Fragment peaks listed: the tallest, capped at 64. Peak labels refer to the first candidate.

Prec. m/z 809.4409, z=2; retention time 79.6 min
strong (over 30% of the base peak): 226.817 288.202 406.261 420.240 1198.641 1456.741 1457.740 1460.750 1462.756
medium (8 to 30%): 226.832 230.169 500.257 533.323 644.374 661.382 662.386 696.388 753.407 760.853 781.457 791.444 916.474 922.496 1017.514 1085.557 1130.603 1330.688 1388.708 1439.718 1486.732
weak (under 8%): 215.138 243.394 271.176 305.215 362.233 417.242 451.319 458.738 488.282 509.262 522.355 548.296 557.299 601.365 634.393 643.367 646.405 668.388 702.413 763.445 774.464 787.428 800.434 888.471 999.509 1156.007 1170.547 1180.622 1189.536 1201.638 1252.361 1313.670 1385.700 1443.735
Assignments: 1198.64 (y10), 288.20 (y2), 420.24 (b1), 753.41 (b4), 696.39 (b3), 1085.56 (y9), 922.50 (y8), 1330.69 (b9), 533.32 (b2), 916.47 (b5), 1017.51 (b6), 1130.60 (b7), 800.43 (precursor-H2O++), 999.51 (b6-H2O), 1201.64 (b8), 305.22 (tag ion), 702.41 (y6), 601.37 (y5), 888.47 (a5), 271.18 (y2-NH3), 1180.62 (y10-H2O), 668.39 (a3), 488.28 (y4), 417.24 (y3)
Best match: [TMTpro]-DLYGYTLAELR [near certain, 99%]
Calculated mass: 1616.8735 Da
Intensity explained: 34%
Bonds covered: 9 of 10
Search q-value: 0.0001
Protein match: histidine kinase (Bd1657, Q6MMH4)
Protein positions: 43-53
Species: Bdellovibrio bacteriovorus
Order not fixed by the main ion series: L10-R11

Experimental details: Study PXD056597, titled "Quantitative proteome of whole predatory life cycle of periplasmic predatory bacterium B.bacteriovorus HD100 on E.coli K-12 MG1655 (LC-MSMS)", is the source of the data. Organism of origin: Bdellovibrio bacteriovorus HD100. Sample details: strain: HD100 and K-12 MG1655; material: cell pellet; genotype: wild type; medium: Ca/HEPES buffer. Digestion: trypsin. These spectra were measured on Orbitrap Fusion Lumos.